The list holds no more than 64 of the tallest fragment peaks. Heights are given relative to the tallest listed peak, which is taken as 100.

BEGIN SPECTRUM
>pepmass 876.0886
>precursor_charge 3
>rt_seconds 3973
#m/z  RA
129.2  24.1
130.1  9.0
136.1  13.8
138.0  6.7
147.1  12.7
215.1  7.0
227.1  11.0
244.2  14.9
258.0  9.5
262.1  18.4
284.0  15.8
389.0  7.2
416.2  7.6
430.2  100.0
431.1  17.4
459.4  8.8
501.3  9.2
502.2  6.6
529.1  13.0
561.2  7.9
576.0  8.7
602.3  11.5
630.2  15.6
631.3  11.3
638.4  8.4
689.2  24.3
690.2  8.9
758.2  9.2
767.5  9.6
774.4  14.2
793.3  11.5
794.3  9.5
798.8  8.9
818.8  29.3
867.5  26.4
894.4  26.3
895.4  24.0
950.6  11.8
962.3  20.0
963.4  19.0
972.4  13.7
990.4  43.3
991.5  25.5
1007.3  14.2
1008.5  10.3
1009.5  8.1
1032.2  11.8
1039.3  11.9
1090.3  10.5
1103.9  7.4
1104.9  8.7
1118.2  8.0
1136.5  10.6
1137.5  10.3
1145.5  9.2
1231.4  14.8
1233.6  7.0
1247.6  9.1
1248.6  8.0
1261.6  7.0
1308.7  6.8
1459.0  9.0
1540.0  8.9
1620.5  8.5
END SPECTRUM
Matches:
- SRGDWSISTPGSMQEITYTVPADK	0.99
Mass error: +2.2 ppm; Matched intensity: 57%; Protein match: Far upstream element-binding protein 3 (fubp3.L, A0A8J1LFS0); Location: 343-366; Neutral mass: 2625.244 Da
Labelled peaks:
mz,ion
136.1,imm(Y)
147.1,y1
227.1,b2-NH3
244.2,b2
262.1,y2
284.0,b3-NH3
416.2,b4
430.2,y4
431.1,y4 13C
529.1,y5
602.3,b5
630.2,y6
689.2,b6
690.2,b6 13C
774.4,a7
793.3,y7
818.8,y15^2
894.4,y8
972.4,b9-H2O
990.4,b9
991.5,b9 13C
1007.3,y9
1008.5,y9 13C
1136.5,y10
1231.4,b12 or b23-H2O^2
1247.6,y11-NH3
1248.6,y11-NH3 13C

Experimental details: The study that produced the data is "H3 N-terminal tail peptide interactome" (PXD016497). The sample was obtained from Xenopus laevis. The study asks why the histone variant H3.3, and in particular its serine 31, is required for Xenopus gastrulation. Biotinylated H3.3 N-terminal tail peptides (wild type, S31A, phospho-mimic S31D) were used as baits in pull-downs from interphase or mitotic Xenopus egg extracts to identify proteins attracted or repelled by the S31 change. Experimental condition: material: egg extract; extract: biotinylated H3.3 N-terminal tail peptide pull-down, streptavidin beads. Proteolysis was carried out with trypsin. Mass spectrometer: Orbitrap Fusion. Fragmentation method: HCD. Fragment masses are of low resolution, good to about 0.5 m/z.